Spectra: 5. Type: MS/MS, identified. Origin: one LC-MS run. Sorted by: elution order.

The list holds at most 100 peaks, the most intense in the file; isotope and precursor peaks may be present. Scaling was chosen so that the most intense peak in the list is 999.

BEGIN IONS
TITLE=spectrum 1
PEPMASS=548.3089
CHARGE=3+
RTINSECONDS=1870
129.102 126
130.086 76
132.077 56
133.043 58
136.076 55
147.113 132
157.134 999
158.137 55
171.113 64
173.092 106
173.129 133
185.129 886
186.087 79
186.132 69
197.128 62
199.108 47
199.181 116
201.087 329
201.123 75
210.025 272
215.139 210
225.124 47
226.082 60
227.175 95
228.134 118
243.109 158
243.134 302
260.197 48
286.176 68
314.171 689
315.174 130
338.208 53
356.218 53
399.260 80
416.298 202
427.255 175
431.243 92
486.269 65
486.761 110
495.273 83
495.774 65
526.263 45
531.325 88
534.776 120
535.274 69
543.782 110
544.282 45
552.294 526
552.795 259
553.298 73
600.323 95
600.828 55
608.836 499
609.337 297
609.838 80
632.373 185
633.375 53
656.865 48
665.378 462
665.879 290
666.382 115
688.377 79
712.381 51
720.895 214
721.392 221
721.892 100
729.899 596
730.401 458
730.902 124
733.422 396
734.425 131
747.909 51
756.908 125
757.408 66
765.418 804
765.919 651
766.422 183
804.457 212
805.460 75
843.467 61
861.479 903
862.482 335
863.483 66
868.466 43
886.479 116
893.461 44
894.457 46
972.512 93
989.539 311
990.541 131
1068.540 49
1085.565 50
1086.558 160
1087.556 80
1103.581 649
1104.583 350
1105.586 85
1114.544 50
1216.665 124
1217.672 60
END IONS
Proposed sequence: IAELINQGATTDRIK
P(correct): 0.99
Precursor mass error: -0.1 ppm
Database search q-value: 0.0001
Fragment assignments: a2 157.134, y8 861.479, b2 185.129, y14^2 765.418, b3 314.171, y14^2 isotope 765.919, y10 1103.581, y13^2 729.899, y10^2 552.294, y11^2 608.836, y12^2 665.378, y13^2 isotope 730.401, y6 733.422, y10 isotope 1104.583, y8 isotope 862.482, internal-AE 201.087, y9 989.539, internal-EL 243.134, y11^2 isotope 609.337, y12^2 isotope 665.879, y10^2 isotope 552.795, y13-NH3^2 721.392, y13-H2O^2 720.895, y7 804.457, internal-EL-CO 215.139, y3 416.298, y5 632.373, y14^2 2nd isotope 766.422, b4 427.255, y10-NH3 1086.558, internal-NQ 243.109, y1 147.113, y6 isotope 734.425, y9 isotope 990.541, b3 isotope 315.174, y1-H2O 129.102, y14-NH3^2 756.908, y11 1216.665, y13^2 2nd isotope 730.902, internal-IN 228.134, internal-LI-CO 199.181, y12^2 2nd isotope 666.382, y10-NH3^2 543.782, y9-NH3^2 486.761, internal-AT 173.092, y13-NH3^2 isotope 721.892, y11-NH3^2 600.323, internal-LI 227.175, y9-NH3 972.512, y8^2 431.243, y4 531.325, y10 2nd isotope 1105.586, y9^2 495.273, y11^2 2nd isotope 609.838, y10-NH3 isotope 1087.556, a4 399.260, internal-QG 186.087, y1-NH3 130.086, y7 isotope 805.460, y10^2 2nd isotope 553.298, b2 isotope 186.132, a3 286.176, y14-NH3^2 isotope 757.408, y8 2nd isotope 863.483, y9-H2O^2 486.269, y9^2 isotope 495.774, y8-H2O 843.467, y11 isotope 1217.672, a2 isotope 158.137, y11-NH3^2 isotope 600.828, internal-ELI-H2O 338.208, y5 isotope 633.375, internal-ELI 356.218, y10-H2O 1085.565, y12-NH3^2 656.865, y2 260.197, internal-EL-H2O 225.124, y10-NH3^2 isotope 544.282

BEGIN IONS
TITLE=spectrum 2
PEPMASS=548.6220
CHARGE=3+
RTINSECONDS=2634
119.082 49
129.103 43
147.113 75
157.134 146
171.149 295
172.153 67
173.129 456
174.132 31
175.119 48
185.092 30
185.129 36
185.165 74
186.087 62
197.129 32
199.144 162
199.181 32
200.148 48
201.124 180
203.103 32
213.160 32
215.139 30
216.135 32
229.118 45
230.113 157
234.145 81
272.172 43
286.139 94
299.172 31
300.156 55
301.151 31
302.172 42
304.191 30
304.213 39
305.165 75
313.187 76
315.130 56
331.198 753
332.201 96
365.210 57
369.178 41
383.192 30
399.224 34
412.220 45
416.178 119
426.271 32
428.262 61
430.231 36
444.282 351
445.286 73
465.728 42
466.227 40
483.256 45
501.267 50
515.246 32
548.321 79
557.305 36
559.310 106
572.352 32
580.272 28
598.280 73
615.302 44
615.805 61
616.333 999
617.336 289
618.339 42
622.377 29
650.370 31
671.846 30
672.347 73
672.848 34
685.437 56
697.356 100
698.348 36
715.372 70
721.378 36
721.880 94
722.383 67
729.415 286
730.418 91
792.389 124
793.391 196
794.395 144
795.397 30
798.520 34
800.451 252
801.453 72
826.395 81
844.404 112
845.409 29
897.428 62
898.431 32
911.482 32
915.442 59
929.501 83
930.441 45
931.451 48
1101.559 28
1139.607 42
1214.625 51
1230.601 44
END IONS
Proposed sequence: SLTQADVEAIGDLPSK
P(correct): 0.99
Precursor mass error: +1.7 ppm
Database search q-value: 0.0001
Fragment assignments: y6 616.333, y3 331.198, a2 173.129, y4 444.282, y6 isotope 617.336, y7 729.415, y8 800.451, b2 201.124, internal-TQ 230.113, internal-AI-CO 157.134, internal-TQAD 416.178, b8 844.404, y5 559.310, b7-H2O 697.356, y3 isotope 332.201, internal-ADV 286.139, y7 isotope 730.418, y9 929.501, b8-H2O 826.395, y2 234.145, y3-H2O 313.187, y1 147.113, b6-H2O 598.280, y4 isotope 445.286, y8 isotope 801.453, b9-H2O 897.428, b9 915.442, y7^2 365.210, internal-QAD 315.130, y6-NH3^2 300.156, y12 1214.625, b5 501.267, internal-VE 229.118, b4-H2O 412.220, b5-H2O 483.256, y1-H2O 129.103, b3 302.172, y6 2nd isotope 618.339, b4 430.231, internal-AI 185.129, internal-IGDL 399.224, internal-LT-H2O 197.129, y9-H2O 911.482, y2-H2O 216.135, b9-H2O isotope 898.431, y4-H2O 426.271, a2 isotope 174.132, internal-TQA 301.151, internal-GDLP 383.192, internal-LT 215.139, y13^2 671.846, internal-PS 185.092, b8 isotope 845.409

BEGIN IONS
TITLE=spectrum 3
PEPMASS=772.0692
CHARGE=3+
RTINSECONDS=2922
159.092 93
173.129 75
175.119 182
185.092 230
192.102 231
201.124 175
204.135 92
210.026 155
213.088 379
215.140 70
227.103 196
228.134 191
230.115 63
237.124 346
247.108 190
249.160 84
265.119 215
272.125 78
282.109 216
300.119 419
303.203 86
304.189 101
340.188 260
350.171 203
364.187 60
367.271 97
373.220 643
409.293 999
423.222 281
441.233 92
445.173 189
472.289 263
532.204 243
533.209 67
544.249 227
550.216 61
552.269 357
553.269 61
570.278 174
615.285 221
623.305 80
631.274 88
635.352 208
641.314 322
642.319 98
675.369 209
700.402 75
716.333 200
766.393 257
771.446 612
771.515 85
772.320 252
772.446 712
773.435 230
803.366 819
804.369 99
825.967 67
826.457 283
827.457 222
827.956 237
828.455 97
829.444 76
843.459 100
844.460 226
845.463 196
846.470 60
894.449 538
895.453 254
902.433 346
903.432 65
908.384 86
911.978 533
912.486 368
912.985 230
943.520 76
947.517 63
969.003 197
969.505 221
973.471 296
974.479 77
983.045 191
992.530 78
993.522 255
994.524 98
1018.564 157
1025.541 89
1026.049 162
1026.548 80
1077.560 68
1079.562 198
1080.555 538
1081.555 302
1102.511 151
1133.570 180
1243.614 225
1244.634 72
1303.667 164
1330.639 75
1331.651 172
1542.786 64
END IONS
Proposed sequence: YTINPAITHGISEEIGSVEVGK
P(correct): 0.90
Precursor mass error: +0.2 ppm
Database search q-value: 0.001
Fragment assignments: y18^2 911.978, y18^2 isotope 912.486, a2 237.124, precursor-NH3^3 766.393, b9-H2O 993.522, y18^2 2nd isotope 912.985, y19^2 isotope 969.505, b2 265.119, y7 675.369, y19^2 969.003, b2-H2O 247.108, y11 1133.570, y13 1303.667, y20^2 isotope 1026.049, b9-H2O isotope 994.524, y2 204.135, y20^2 1025.541, y3 303.203, y20^2 2nd isotope 1026.548

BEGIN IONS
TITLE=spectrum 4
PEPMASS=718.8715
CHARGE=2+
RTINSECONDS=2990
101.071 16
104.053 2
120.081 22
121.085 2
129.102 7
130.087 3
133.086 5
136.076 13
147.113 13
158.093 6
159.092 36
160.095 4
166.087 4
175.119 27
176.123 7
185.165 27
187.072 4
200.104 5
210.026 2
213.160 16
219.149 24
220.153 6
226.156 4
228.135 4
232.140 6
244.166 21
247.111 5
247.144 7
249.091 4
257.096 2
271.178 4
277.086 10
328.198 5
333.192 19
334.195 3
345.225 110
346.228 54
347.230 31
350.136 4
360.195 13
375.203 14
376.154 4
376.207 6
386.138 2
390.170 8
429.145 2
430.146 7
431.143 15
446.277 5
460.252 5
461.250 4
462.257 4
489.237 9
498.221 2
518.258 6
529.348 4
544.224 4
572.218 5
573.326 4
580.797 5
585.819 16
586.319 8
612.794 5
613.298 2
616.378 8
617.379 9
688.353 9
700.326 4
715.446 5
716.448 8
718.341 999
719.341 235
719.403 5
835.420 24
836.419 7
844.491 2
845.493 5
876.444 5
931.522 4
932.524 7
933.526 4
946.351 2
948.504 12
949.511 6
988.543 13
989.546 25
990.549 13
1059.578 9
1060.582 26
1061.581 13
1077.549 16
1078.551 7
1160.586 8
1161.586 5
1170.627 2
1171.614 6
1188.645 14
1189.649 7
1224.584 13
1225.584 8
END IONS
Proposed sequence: IVM(+15.99)ELFDEVTPK
P(correct): 0.99
Precursor mass error: +1.1 ppm
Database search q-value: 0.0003
Fragment assignments: a2 185.165, y7 835.420, immonium F 120.081, y2 244.166, b2 213.160, y9 1077.549, y10 1224.584, y1 147.113, b3 360.195, y8 948.504, b4 489.237, y6 688.353, y10-CH4SO 1160.586, y10 isotope 1225.584, internal-M(+15.99)EL 390.170, y1-H2O 129.102, y9 isotope 1078.551, y7 isotope 836.419, y8 isotope 949.511, y10^2 612.794, y10-CH4SO isotope 1161.586, y10-CH4SO^2 580.797, y2-H2O 226.156, y5 573.326, internal-VM(+15.99)E 376.154, y1-NH3 130.087, immonium F isotope 121.085, immonium M 104.053, y10^2 isotope 613.298

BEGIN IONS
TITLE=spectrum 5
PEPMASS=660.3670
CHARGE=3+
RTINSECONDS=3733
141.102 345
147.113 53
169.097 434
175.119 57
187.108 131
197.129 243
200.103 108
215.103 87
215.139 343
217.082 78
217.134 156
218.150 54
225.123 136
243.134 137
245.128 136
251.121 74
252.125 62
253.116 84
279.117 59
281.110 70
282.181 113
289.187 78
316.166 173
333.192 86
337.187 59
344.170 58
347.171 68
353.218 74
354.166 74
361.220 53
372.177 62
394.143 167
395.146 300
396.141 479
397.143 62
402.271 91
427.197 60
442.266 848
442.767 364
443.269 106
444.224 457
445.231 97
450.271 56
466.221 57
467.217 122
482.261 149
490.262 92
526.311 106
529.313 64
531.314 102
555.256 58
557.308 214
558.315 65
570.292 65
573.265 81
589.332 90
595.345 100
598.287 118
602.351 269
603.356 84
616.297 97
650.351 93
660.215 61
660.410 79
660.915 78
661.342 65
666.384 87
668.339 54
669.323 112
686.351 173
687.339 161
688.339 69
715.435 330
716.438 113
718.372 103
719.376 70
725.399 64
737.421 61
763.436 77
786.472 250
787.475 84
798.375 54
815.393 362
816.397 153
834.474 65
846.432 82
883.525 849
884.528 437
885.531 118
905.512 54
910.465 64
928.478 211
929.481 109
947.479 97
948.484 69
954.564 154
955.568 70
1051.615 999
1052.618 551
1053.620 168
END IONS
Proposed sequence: EIEPFAQLPAPAIAEIAAK
P(correct): 0.99
Precursor mass error: +0.8 ppm
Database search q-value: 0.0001
Fragment assignments: y11 1051.615, y9 883.525, y9^2 442.266, y11 isotope 1052.618, internal-PFAQ 444.224, y9 isotope 884.528, internal-PA 169.097, y9^2 isotope 442.767, b7 815.393, internal-PA-CO 141.102, a2 215.139, y7 715.435, y6 602.351, y8 786.472, internal-PFAQL 557.308, b8 928.478, internal-PFA 316.166, y11 2nd isotope 1053.620, b6 687.339, internal-PF-CO 217.134, y10 954.564, b7 isotope 816.397, internal-PAIAE 482.261, b2 243.134, internal-PF 245.128, b2-H2O 225.123, b5-H2O 598.287, y9 2nd isotope 885.531, internal-LPA 282.181, y7 isotope 716.438, b6-H2O 669.323, b8 isotope 929.481, internal-AQ 200.103, y9^2 2nd isotope 443.269, y11^2 526.311, y5 531.314, internal-PAIAEI 595.345, b5 616.297, internal-PFAQ isotope 445.231, y4 402.271, y6 isotope 603.356, y8 isotope 787.475, y3 289.187, b3-H2O 354.166, internal-APAI 353.218, y10 isotope 955.568, b6 isotope 688.339, internal-FAQ 347.171, internal-PFAQL isotope 558.315, b8-H2O 910.465, b3 372.177, internal-PAPA 337.187, internal-PAPAI 450.271, y2 218.150, y1 147.113

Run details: Organism: Synechocystis sp. PCC 6803 substr. GT-I. Recorded for this sample: strain: PCC 6803 substrain GT-I; material: cells; medium: BG-11; setting: turbidostat photobioreactor, artificial day-night light regime, 7% CO2. Digestion: trypsin. MS instrument: Q Exactive HF | fragmentation: HCD.